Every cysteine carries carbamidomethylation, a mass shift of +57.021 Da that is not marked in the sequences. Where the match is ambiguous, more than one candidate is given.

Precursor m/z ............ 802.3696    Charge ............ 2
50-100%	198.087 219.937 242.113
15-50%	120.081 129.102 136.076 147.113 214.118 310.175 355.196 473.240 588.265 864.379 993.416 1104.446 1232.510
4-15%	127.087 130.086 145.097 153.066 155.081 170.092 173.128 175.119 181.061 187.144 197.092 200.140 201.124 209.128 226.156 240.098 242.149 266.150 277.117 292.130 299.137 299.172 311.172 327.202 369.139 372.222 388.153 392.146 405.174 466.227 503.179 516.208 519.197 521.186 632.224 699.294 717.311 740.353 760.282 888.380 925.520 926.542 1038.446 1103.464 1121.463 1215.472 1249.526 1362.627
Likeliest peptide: [Delta:H(2)C(2)]-TNLQQEFEDYYK (prob. 80%) / something unlisted (prob. 20%)
Annotation: immonium F 120.081 | y1-H2O 129.102 | y1-NH3 130.086 | immonium Y 136.076 | y1 147.113 | a2 214.118 | b2 242.113 | int LQ 242.149 | int EF 277.117 | y2 310.175 | a3 327.202 | b3 355.196 | int FED 392.146 | int QEF 405.174 | b4-NH3 466.227 | y3 473.240 | int EFED 521.186 | y4 588.265 | y5-H2O 699.294 | y5 717.311 | b6 740.353 | y6 864.379 | y7 993.416 | y8-H2O 1103.464 | y8-NH3 1104.446 | y8 1121.463 | y9-NH3 1232.510 | y9 1249.526 | y10 1362.627

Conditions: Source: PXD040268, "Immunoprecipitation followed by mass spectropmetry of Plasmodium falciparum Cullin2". The sample was prepared from Plasmodium falciparum 3D7. Recorded for this sample: material: asexual blood-stage parasites (saponin-isolated); genotype: PfCullin-2-cDDHA knock-in (HA-tagged); treatment: bait PfCullin-2-HA; extract: anti-HA immunoprecipitate. The proteins were cleaved with trypsin. Fragment spectra were generated by HCD and measured on Q Exactive HF.